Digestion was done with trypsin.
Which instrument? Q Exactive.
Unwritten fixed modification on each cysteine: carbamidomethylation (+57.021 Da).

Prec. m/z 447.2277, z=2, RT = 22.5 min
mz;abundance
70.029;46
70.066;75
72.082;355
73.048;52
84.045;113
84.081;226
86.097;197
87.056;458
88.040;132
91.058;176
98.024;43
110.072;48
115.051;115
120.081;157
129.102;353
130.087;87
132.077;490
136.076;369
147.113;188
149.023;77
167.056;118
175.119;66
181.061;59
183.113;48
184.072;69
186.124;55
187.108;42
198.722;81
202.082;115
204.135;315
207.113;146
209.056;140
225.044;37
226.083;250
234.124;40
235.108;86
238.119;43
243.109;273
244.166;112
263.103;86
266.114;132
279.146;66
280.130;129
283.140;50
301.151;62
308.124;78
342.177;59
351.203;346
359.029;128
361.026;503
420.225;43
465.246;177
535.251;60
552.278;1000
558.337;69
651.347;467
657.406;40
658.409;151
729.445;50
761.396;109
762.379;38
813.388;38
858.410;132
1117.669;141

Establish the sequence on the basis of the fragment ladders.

Given a precursor m/z of 447.2277 and a charge of 2+, the neutral mass equals 892.441 Da.

y series (read from the C-terminus; start 19.018, water plus a proton):
y1 147.113: +128.095 = K
y2 204.135: +57.022 = G
y3 351.203: +147.068 = F
y4 465.246: +114.043 = N
y5 552.278: +87.032 = S
y6 651.347: +99.069 = V
MH+ exceeds the last y ion by 242.10, corresponding to a gap that may be N + Q (this step gives no order)

Start at 1.007 (a proton) and follow the b series from the N-terminus:
b2 243.109: +242.102 = a gap that may be N + Q (this step gives no order)
b3 342.177: +99.068 = V

Putting the steps together: [gap 242.102]VSNFGK. This is not a full sequence.

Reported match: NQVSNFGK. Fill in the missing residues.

NQ accounts for the 242.102 gap (calc. 242.102).
The whole peptide comes to 892.440 Da, against 892.441 measured.

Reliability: 99%
Fragment assignments: 147.113 -> y1+ +K, 204.135 -> y2+ +G, 351.203 -> y3+ +F, 465.246 -> y4+ +N, 552.278 -> y5+ +S, 651.347 -> y6+ +V, 243.109 -> b2+ +NQ, 342.177 -> b3+ +V, 129.102 -> y1-H2O+, 130.087 -> y1-NH3+, 186.124 -> y2-H2O+, 187.108 -> y2-NH3+, 535.251 -> y5-NH3+, 761.396 -> y7-H2O+, 762.379 -> y7-NH3+, 226.083 -> b2-NH3+, 87.056 -> a1+, 184.072 -> int(SN-H2O), 202.082 -> int(SN), 283.140 -> int(VSN-H2O), 301.151 -> int(VSN), 72.082 -> imm(V), 84.045 -> imm(Q-NH3), 84.081 -> imm(K-NH3), 120.081 -> imm(F)